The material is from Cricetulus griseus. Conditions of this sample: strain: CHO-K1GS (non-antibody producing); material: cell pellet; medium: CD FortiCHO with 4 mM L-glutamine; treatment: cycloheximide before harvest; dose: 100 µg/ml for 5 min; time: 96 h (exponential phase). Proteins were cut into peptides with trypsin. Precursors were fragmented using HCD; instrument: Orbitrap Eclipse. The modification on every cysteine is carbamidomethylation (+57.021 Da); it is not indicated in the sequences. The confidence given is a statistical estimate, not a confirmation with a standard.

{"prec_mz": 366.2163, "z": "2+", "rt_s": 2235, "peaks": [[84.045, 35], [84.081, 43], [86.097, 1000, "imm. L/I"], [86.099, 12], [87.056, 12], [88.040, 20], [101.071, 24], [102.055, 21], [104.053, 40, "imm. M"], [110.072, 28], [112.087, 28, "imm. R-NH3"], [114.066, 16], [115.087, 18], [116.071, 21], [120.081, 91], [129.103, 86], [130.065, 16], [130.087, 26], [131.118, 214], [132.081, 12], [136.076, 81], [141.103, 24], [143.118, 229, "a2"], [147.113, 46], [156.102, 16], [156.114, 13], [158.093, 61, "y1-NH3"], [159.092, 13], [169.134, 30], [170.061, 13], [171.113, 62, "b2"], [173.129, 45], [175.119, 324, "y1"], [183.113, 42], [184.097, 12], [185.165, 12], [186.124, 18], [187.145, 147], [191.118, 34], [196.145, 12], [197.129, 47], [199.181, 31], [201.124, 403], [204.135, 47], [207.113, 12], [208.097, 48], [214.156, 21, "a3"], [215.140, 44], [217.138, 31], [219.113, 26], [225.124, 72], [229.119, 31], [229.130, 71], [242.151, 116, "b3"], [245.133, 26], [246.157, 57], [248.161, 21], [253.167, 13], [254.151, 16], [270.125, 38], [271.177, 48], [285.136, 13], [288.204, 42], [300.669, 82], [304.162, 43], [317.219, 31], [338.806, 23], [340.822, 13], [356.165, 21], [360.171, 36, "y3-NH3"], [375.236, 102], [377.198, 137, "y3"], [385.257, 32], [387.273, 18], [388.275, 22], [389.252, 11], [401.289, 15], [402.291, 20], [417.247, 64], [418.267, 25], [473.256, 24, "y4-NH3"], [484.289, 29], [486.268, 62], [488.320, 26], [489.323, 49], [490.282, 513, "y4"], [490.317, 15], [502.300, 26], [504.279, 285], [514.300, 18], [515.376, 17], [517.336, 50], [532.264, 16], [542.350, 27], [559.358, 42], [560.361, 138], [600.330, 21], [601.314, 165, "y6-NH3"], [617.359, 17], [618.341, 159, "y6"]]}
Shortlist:
#1 LGAIAMR | high
Mods: none
Theoretical neutral mass: 730.4160 Da
Mass error: +2.8 ppm
Intensity explained: 44%
Bond coverage: 5 of 6
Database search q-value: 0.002
Source protein: Uncharacterized protein (I79_003869, G3H145)
Organism: Cricetulus griseus
Measured neutral mass: 730.418 Da